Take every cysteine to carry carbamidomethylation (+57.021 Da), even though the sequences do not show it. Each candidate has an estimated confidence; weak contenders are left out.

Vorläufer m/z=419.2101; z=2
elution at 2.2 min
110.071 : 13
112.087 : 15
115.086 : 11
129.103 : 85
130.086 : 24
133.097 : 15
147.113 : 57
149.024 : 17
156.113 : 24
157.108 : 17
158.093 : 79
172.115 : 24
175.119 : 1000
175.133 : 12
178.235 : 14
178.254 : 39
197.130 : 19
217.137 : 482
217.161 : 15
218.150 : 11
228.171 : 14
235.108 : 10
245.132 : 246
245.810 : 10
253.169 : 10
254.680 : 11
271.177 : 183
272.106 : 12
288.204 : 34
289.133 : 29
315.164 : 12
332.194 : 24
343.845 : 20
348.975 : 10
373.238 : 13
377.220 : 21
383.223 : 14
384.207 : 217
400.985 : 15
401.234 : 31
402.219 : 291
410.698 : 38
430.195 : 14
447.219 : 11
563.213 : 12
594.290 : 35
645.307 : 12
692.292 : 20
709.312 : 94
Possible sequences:
1. KDFDNAK: 90%
Error: +3.4 ppm | Share of listed intensity explained: 13% | Bonds covered: 6 of 6 | Protein: Chromosome segregation DNA-binding protein (Moth_2515, Q2RFJ2) | Location: 44-50 | Organism: Moorella thermoacetica | Observed mass: 836.406 Da | Order taken from the database: none
Matched peaks:
110.071 : 13 ?
112.087 : 15 ?
115.086 : 11 ?
129.103 : 85 y1-H2O
130.086 : 24 y1-NH3
133.097 : 15 ?
147.113 : 57 y1
149.024 : 17 ?
156.113 : 24 ?
157.108 : 17 ?
158.093 : 79 ?
172.115 : 24 ?
175.119 : 1000 ?
175.133 : 12 ?
178.235 : 14 ?
178.254 : 39 ?
197.130 : 19 ?
217.137 : 482 ?
217.161 : 15 ?
218.150 : 11 y2
228.171 : 14 ?
235.108 : 10 ?
245.132 : 246 ?
245.810 : 10 ?
253.169 : 10 ?
254.680 : 11 ?
271.177 : 183 ?
272.106 : 12 ?
288.204 : 34 ?
289.133 : 29 y5-NH3++
315.164 : 12 y3-NH3
332.194 : 24 y3
343.845 : 20 ?
348.975 : 10 ?
373.238 : 13 ?
377.220 : 21 ?
383.223 : 14 ?
384.207 : 217 ?
400.985 : 15 ?
401.234 : 31 ?
402.219 : 291 ?
410.698 : 38 prec-NH3++
430.195 : 14 y4-NH3
447.219 : 11 y4
563.213 : 12 ?
594.290 : 35 y5
645.307 : 12 ?
692.292 : 20 y6-NH3
709.312 : 94 y6

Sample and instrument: The sample under study is from Moorella thermoacetica ATCC 39073. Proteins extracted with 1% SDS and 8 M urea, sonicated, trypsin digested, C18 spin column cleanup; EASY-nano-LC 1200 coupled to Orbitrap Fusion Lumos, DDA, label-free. Protease: trypsin. Instrument: Orbitrap Fusion Lumos (fragmentation by HCD).